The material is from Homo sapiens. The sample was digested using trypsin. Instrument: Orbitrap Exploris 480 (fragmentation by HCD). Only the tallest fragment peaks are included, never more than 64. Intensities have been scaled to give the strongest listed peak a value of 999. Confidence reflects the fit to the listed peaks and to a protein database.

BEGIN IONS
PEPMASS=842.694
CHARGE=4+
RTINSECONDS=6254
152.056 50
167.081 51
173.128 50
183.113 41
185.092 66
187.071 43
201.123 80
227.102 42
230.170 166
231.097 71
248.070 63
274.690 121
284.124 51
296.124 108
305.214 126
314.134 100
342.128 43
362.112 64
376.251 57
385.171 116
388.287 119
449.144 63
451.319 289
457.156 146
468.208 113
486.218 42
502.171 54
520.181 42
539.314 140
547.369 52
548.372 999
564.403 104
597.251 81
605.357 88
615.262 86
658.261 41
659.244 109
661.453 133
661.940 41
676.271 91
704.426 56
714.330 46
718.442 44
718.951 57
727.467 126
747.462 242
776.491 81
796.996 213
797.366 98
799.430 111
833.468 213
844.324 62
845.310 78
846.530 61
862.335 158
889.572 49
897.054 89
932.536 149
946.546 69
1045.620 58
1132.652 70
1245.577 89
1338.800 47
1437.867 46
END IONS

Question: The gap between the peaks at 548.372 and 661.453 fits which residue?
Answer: Delta = 113.081; match: leucine or isoleucine (L/I) (residue mass 113.084).

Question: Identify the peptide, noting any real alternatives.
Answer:
#1 C(+57.02)SNSAGVGEPSEATEVTVVGDK(+304.21)LDIPK(+304.21) [0.99]

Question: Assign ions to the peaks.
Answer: 167.081 is int. PS-18; 173.128 is int. VT-28; 183.113 is int. VT-18; 185.092 is int. PS; 187.071 is int. GE; 201.123 is int. VT; 227.102 is int. EP; 231.097 is int. TE; 248.070 is b2; 274.690 is y2^2; 284.124 is int. GEP; 296.124 is int. EPS-18; 305.214 is whole tag; 314.134 is int. EPS; 362.112 is b3; 385.171 is int. PSEA; 449.144 is b4; 451.319 is y1; 486.218 is int. PSEAT; 502.171 is b5-18; 520.181 is b5; 548.372 is y2; 605.357 is int. GDK(+304.21); 615.262 is int. PSEATE; 658.261 is b7-18; 659.244 is b7-17; 661.453 is y3; 676.271 is b7; 704.426 is int. VGDK(+304.21); 718.442 is int. GDK(+304.21)L; 718.951 is y7^2; 747.462 is y8^2; 796.996 is y9^2; 844.324 is b9-18; 845.310 is b9-17; 846.530 is y10^2; 862.335 is b9; 889.572 is y5; 897.054 is y11^2

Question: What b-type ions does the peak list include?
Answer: b2, b3, b4, b5, b7 and b9.

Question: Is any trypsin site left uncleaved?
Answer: Total missed: 1 (after K22).